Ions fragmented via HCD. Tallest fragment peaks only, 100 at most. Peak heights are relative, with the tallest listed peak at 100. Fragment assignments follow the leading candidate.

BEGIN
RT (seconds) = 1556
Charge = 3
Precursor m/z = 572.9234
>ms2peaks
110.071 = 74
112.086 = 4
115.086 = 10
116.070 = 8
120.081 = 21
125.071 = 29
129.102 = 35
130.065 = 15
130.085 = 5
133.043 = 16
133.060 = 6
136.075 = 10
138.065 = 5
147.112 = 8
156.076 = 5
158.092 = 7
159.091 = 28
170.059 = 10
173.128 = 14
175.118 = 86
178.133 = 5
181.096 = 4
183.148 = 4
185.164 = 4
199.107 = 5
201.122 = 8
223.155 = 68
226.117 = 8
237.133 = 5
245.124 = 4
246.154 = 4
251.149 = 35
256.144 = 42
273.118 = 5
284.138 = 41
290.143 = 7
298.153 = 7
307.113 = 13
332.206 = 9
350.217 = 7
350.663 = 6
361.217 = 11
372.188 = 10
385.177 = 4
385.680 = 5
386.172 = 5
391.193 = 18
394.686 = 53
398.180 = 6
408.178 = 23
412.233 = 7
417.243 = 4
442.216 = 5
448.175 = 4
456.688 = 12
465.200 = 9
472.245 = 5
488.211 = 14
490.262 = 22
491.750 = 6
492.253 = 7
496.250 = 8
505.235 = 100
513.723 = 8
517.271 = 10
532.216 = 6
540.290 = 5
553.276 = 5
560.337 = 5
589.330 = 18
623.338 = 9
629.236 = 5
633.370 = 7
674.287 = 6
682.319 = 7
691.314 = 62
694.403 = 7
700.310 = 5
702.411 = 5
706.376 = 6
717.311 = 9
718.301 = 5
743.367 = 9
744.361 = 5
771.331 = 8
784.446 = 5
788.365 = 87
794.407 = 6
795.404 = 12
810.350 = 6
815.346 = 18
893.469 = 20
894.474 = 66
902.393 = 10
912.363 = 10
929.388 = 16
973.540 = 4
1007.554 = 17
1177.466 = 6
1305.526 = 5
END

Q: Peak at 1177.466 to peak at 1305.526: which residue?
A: The difference is 128.060, which corresponds to glutamine (Q), residue mass 128.059.

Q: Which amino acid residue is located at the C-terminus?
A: R, that is, arginine.

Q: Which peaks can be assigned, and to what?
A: [(175.118, "y1 +R"), (290.143, "y2 +D"), (391.193, "y3 +T"), (505.235, "y4 +N"), (691.314, "y5 +W"), (788.365, "y6 +P"), (394.686, "y6^2"), (1177.466, "y9 +C[+57.0215]DN"), (1305.526, "y10 +Q"), (717.311, "y11^2 +K"), (810.350, "y12^2 +W"), (284.138, "b2 +PW"), (412.233, "b3 +K"), (540.290, "b4 +Q"), (350.663, "b5^2 +C[+57.0215]"), (815.346, "b6 +D"), (408.178, "b6^2"), (929.388, "b7 +N"), (465.200, "b7^2"), (513.723, "b8^2 +P"), (158.092, "y1-NH3"), (273.118, "y2-NH3"), (488.211, "y4-NH3"), (674.287, "y5-NH3"), (771.331, "y6-NH3"), (385.680, "y6-H2O^2"), (386.172, "y6-NH3^2"), (912.363, "b7-NH3"), (456.688, "b7-NH3^2"), (256.144, "a2"), (398.180, "NPW internal"), (532.216, "KQC[+57.0215]D internal"), (112.086, "imm(R-NH3)"), (133.043, "imm(C(cam))"), (159.091, "imm(W)")]

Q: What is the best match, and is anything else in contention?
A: PWKQC[+57.0215]DNPWNTDR [99%]

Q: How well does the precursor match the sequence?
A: The calculated m/z is 572.9231, so the error is +0.5 ppm.

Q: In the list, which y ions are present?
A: y1, y2, y3, y4, y5, y6, y9, y10, y11 and y12.

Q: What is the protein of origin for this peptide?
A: Sodium- and chloride-dependent GABA transporter 1 (SLC6A1, P30531), residues 160 to 172.

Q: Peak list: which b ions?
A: b2, b3, b4, b5, b6, b7 and b8.